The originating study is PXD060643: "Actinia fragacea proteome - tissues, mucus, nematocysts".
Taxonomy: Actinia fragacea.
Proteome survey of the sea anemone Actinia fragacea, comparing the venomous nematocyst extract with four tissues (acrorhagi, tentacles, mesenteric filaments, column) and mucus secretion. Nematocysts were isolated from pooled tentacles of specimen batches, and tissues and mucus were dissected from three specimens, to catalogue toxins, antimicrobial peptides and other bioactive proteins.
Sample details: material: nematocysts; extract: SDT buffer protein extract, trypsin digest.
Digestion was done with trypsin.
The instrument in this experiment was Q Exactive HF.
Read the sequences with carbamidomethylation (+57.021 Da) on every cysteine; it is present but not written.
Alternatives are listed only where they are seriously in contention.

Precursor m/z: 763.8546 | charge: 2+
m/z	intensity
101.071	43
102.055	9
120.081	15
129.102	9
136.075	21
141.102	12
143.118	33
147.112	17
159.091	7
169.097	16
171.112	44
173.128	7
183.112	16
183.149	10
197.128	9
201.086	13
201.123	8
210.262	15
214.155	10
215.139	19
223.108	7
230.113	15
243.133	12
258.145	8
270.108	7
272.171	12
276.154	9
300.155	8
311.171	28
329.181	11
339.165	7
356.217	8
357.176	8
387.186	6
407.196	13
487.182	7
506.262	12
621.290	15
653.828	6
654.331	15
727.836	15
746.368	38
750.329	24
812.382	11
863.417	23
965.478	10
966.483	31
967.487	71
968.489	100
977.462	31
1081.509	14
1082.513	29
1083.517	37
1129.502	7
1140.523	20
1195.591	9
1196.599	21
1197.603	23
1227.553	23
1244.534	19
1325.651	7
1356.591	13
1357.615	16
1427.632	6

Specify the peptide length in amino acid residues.
13 residues long.

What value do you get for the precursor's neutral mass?
1525.695 Da, which is the difference m/z − 1.00728 multiplied by 2.

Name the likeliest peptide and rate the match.
VAESYNLEDVMEK (firm)

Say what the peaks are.
- 102.055: imm. E
- 129.102: y1-H2O
- 136.075: imm. Y
- 143.118: a2
- 147.112: y1
- 171.112: b2
- 258.145: y2-H2O
- 276.154: y2
- 300.155: b3
- 339.165: NLE-H2O internal
- 357.176: NLE internal
- 387.186: b4
- 407.196: y3
- 506.262: y4
- 621.290: y5
- 750.329: y6
- 863.417: y7
- 977.462: y8
- 1140.523: y9
- 1227.553: y10
- 1356.591: y11
- 1427.632: y12

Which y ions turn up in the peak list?
y1, y2, y3, y4, y5, y6, y7, y8, y9, y10, y11 and y12.

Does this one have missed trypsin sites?
None were missed.